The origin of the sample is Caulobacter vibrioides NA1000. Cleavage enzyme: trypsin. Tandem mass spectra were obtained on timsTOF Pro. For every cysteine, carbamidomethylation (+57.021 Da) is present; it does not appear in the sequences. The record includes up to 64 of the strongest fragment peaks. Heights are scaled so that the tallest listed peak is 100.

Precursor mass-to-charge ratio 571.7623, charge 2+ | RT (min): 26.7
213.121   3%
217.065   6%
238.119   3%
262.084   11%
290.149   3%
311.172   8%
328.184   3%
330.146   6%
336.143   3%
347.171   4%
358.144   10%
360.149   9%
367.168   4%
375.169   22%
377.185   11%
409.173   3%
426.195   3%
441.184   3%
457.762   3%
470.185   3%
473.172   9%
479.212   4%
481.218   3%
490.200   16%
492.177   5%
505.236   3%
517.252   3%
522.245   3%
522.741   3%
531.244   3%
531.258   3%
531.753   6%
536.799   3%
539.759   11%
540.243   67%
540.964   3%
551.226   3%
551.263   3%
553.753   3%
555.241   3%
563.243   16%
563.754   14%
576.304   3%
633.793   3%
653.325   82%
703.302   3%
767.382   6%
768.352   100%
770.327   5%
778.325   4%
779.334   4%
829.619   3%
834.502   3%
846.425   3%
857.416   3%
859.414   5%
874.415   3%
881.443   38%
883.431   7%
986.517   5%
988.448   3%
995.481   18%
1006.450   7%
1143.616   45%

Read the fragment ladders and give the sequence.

The neutral mass is 1141.510 Da for the 2+ precursor at m/z 571.7623.

With water plus a proton (19.018) as the starting point, the y ladder from the C-terminus reads:
y2 290.149: +271.131 = a gap (could be D + R, in either order)
y3 377.185: +87.036 = S
y4 540.243: +163.058 = Y
y5 653.325: +113.082 = L/I
y6 768.352: +115.027 = D
y7 881.443: +113.091 = L/I
y8 995.481: +114.038 = N
Delta (MH+ - last y): 147.04 = M(+15.99)

Reading the b ions from the N-terminus, with a proton (1.007) as the start:
b2 262.084: +261.077 = a gap (could be C(+57.02) + T, or M(+15.99) + N, in either order)
b3 375.169: +113.085 = L/I
b4 490.200: +115.031 = D

These steps get as far as M[+15.9949]NLDLYS{271.131}, leaving the gaps open. L stands for leucine or isoleucine, which have the same mass.

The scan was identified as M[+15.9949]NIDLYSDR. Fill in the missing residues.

271.131: DR, 271.128 by calculation
Calculated mass 1141.507 Da; observed 1141.510 Da.

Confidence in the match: 99%
Ions assigned: 290.149 is y2, 377.185 is y3, 540.243 is y4, 653.325 is y5, 768.352 is y6, 881.443 is y7, 995.481 is y8, 262.084 is b2, 375.169 is b3, 490.200 is b4, 360.149 is y3-NH3, 311.172 is b3-CH4SO, 358.144 is b3-NH3, 473.172 is b4-NH3, 347.171 is a3, 563.243 is p-NH3++, 479.212 is internal DLYS